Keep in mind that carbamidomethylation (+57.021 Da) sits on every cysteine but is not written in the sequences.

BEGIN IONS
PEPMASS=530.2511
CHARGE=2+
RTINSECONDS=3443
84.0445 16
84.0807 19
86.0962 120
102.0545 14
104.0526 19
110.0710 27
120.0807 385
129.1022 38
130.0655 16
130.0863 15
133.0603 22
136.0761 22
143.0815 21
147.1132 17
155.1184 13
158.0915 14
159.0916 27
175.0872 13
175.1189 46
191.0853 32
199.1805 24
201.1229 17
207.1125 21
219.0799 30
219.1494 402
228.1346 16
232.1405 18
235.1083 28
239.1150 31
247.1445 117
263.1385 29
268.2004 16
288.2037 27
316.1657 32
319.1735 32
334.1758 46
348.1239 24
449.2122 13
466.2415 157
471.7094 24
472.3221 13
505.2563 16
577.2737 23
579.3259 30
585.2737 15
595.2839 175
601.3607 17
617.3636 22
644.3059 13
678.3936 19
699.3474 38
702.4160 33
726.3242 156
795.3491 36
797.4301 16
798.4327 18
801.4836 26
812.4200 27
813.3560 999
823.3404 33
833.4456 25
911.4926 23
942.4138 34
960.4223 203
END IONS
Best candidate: VFSMEFSGR, near certain
Molecular formula: C47H70N12O14S
Calculated mass: 1058.4855 Da
Precursor mass error: +2.0 ppm
Matched intensity: 77%
Protein's organism: Toxoplasma gondii
Measured neutral mass: 1058.488 Da
Assigned peaks: y1 175.1189, y2 232.1405, y3 319.1735, y4 466.2415, y5 595.2839, y6 726.3242, y7 813.3560, y8 960.4223, b2 247.1445, b3 334.1758, y1-NH3 158.0915, y4-NH3 449.2122, y5-H2O 577.2737, y7-H2O 795.3491, y8-H2O 942.4138, y8-H2O²⁺ 471.7094, b3-H2O 316.1657, a2 219.1494, SM-CO internal 191.0853, FS-CO internal 207.1125, SM internal 219.0799, FS internal 235.1083, SME internal 348.1239, imm. E-H2O 84.0445, imm. E 102.0545, imm. M 104.0526, imm. F 120.0807

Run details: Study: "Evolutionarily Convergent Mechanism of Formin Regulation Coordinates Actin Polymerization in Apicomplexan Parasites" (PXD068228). The sample material stems from Toxoplasma gondii ME49. Protease used: trypsin. The mass spectrometer used for acquisition was Orbitrap Eclipse.